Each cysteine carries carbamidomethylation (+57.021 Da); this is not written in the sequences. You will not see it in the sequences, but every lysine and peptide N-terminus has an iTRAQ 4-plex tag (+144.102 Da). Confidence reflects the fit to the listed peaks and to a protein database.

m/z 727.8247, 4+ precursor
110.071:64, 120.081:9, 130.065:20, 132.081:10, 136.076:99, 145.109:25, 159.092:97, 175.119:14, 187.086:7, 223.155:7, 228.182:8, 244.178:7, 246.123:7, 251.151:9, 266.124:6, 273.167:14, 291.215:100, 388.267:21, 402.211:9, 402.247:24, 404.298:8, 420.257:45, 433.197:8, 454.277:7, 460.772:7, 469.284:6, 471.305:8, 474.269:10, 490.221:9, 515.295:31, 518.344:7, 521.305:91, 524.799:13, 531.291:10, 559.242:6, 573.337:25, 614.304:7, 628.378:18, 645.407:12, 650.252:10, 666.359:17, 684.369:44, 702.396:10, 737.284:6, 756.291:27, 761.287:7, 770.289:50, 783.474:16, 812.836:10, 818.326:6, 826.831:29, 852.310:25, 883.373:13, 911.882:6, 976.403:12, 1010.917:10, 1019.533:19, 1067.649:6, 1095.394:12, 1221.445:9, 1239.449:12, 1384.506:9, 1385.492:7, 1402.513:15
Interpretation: QCGCSDQDGSYHLLGESWYTEK
Match probability: 0.99
Close rivals: none close
PTMs: only the fixed ones
Elemental formula: C118[13C]6H182N32[15N]2O43S2
Monoisotopic mass: 2907.2683 Da
Bond coverage: 18 of 21
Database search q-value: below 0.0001
Observed mass: 2907.270 Da
Order taken from the database: Q7-D8, G9-S10, S17-W18
Explained peaks:
* 291.215 = y1
* 420.257 = y2
* 521.305 = y3
* 684.369 = y4
* 273.167 = b1
* 433.197 = b2
* 490.221 = b3
* 650.252 = b4
* 737.284 = b5
* 852.310 = b6
* 1095.394 = b8
* 1239.449 = b10
* 1402.513 = b11
* 770.289 = b12^2
* 826.831 = b13^2
* 883.373 = b14^2
* 911.882 = b15^2
* 976.403 = b16^2
* 402.247 = y2-H2O
* 666.359 = y4-H2O
* 1221.445 = b10-H2O
* 1384.506 = b11-H2O
* 1385.492 = b11-NH3
* 761.287 = b12-H2O^2
* 1010.917 = b17-H2O^2
* 223.155 = int(HL-CO)
* 251.151 = int(HL)
* 110.071 = immonium H
* 136.076 = immonium Y
* 159.092 = immonium W
* 145.109 = cleaved tag

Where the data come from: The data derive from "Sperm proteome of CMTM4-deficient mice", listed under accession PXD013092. The biological source of the sample is Mus musculus. Recorded for this sample: material: sperm; itraq mix: Cmtm4 knockout and wild type. The protein sample was treated with trypsin for digestion. The instrument used was Q Exactive.